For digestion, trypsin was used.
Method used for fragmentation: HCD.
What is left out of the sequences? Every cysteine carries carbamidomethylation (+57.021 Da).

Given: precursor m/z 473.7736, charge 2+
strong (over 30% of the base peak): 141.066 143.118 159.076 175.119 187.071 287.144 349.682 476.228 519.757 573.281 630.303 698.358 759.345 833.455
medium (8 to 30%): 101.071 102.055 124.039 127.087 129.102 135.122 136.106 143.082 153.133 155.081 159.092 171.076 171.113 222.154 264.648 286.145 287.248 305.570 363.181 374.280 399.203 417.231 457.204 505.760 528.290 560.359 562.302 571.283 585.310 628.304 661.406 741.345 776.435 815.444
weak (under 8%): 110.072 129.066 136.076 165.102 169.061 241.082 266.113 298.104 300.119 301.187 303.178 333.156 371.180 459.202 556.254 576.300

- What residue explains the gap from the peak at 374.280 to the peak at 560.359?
  The gap amounts to 186.079; the matching residue is tryptophan (W) at residue mass 186.079.

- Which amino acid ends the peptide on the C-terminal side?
  That is lysine (K).

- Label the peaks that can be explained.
  153.133 → y1
287.248 → y2
374.280 → y3
560.359 → y4
661.406 → y5
776.435 → y6
833.455 → y7
417.231 → y7++
171.113 → b2
135.122 → y1-H2O
136.106 → y1-NH3
815.444 → y7-H2O
143.118 → a2
159.092 → W immonium

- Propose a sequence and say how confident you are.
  {"IGDTWSK[Label:13C(6)]K[Label:13C(6)]": "99%"}